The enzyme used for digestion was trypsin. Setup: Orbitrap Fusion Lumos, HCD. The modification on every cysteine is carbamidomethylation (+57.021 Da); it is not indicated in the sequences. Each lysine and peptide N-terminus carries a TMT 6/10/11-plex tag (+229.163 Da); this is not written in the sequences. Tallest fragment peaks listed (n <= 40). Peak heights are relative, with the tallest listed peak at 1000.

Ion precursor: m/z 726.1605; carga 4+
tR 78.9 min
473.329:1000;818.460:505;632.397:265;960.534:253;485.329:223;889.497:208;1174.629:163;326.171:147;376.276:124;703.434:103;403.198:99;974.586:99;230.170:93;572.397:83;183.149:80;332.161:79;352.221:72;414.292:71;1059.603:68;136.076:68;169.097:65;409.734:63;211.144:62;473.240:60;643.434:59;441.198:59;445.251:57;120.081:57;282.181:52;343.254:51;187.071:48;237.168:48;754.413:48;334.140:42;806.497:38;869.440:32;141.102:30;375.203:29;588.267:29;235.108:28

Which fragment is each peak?
376.28 [y1 +K], 473.33 [y2 +P], 237.17 [y2^2], 572.40 [y3 +V], 643.43 [y4 +A], 806.50 [y5 +Y], 974.59 [y7 +PA], 343.25 [b1 +I], 414.29 [b2 +A], 485.33 [b3 +A], 632.40 [b4 +F], 703.43 [b5 +A], 818.46 [b6 +D], 889.50 [b7 +A], 960.53 [b8 +A], 1059.60 [b9 +V], 1174.63 [b10 +D], 141.10 [internal AP-28], 169.10 [internal AP], 183.15 [internal PI-28], 187.07 [internal AD], 211.14 [internal PI], 235.11 [internal AY], 282.18 [internal PLA], 326.17 [internal DPI], 332.16 [internal PAY], 334.14 [internal FAD], 403.20 [internal APAY], 441.20 [internal DPID], 473.24 [internal PIDF], 120.08 [immonium F], 136.08 [immonium Y], 230.17 [whole tag]

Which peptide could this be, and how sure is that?
IAAFADAAVDPIDFPLAPAYAVPK
Assignment confidence: 99%
Other candidates: -

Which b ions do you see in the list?
b1, b2, b3, b4, b5, b6, b7, b8, b9 and b10.

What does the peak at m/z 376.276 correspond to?
It is y1 at m/z 376.276: the last residue (K), charge 1+.

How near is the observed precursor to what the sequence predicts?
From the calculated m/z, 726.1596, an error of +1.2 ppm follows.